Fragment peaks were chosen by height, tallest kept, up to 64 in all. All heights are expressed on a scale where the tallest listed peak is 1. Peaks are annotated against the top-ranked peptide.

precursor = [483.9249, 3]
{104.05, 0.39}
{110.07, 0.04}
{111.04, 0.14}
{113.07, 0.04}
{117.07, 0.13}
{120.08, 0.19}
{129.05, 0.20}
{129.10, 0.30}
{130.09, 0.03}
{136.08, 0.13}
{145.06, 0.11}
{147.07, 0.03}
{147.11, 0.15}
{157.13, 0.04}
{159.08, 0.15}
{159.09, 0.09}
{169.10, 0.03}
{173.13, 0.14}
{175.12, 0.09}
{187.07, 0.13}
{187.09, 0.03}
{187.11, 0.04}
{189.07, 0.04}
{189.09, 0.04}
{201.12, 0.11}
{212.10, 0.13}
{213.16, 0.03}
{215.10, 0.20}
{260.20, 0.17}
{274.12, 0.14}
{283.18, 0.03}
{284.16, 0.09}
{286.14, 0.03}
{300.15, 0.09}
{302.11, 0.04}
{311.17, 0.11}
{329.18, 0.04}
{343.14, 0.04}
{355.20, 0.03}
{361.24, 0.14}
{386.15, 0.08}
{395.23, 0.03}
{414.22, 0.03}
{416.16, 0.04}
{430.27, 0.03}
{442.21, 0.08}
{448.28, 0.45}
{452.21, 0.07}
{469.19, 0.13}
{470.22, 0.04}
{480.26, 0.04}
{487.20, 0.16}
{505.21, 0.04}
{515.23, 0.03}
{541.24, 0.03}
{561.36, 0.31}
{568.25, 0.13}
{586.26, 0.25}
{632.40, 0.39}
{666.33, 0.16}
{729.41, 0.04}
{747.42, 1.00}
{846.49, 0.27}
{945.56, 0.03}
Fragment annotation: 147.11 (y1 +K), 260.20 (y2 +L), 361.24 (y3 +T), 448.28 (y4 +S), 561.36 (y5 +L), 632.40 (y6 +A), 747.42 (y7 +D), 846.49 (y8 +V), 945.56 (y9 +V), 145.06 (b2 +GS), 505.21 (b6), 129.10 (y1-H2O), 130.09 (y1-NH3), 430.27 (y4-H2O), 729.41 (y7-H2O), 386.15 (b5-H2O), 487.20 (b6-H2O), 586.26 (b7-H2O), 117.07 (a2), 159.08 (internal DA-CO), 173.13 (internal TV-CO), 187.07 (internal DA), 187.11 (internal VD-CO), 189.07 (internal MG), 189.09 (internal ST), 201.12 (internal TV), 215.10 (internal VD), 286.14 (internal VDA), 300.15 (internal DAL), 329.18 (internal GATV), 104.05 (M immonium)
Possible peptides:
#1 GSMGATVVDALSTLK - firm
Modifications: none; Chemical formula: C61H108N16O22S; Mass error: -1.1 ppm; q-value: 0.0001; Taxon: Nematostella vectensis

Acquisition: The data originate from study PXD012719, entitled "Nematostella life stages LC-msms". The sample is from Nematostella vectensis. For digestion, trypsin was used. The spectra come from Q Exactive, and fragmentation was by HCD.